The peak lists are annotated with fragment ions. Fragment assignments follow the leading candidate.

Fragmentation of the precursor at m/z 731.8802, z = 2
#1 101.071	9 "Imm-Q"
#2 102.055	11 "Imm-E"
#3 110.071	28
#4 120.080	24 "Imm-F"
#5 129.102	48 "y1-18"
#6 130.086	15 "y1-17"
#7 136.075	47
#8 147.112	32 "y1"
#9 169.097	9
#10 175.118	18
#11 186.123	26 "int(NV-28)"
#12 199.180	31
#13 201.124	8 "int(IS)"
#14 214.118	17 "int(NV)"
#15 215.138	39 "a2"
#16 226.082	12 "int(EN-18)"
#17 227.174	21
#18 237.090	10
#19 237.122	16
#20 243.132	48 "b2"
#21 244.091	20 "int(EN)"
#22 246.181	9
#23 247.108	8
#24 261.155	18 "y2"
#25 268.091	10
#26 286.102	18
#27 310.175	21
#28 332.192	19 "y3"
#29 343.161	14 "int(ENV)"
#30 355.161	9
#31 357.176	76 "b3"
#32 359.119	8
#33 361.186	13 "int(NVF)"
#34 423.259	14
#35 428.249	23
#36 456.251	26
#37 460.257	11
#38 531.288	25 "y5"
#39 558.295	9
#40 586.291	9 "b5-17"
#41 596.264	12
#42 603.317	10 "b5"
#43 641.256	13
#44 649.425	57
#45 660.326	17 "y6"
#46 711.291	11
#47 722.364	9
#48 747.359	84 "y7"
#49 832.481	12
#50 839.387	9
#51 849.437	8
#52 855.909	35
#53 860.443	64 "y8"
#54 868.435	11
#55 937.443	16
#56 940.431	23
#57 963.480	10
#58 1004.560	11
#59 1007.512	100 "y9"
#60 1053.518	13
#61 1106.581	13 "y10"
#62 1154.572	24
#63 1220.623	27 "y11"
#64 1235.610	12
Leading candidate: IENVFISEAQANK [firm, 99%]
Modified residues: none
Intensity explained: 56%
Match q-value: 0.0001
Species: Vibrio cholerae

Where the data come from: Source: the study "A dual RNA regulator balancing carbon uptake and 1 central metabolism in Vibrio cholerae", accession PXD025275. Sample: Vibrio cholerae O1 biovar El Tor str. N16961. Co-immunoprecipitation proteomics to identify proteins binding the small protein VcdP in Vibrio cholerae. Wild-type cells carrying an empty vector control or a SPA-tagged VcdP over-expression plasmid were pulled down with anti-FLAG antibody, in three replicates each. Anti-FLAG co-immunoprecipitation from mid-log LB cultures; SP3 cleanup, reduction, alkylation, trypsin digestion; nanoLC on Acclaim PepMap C18 (50 cm) coupled to Q Exactive Plus; Proteome Discoverer SequestHT search. Experimental condition: material: cell lysate immunoprecipitate; genotype: wild type with empty vector control; treatment: anti-FLAG pull-down; medium: LB; time: mid-log phase. The protease here was trypsin. Mass spectrometer Q Exactive Plus, fragmentation HCD.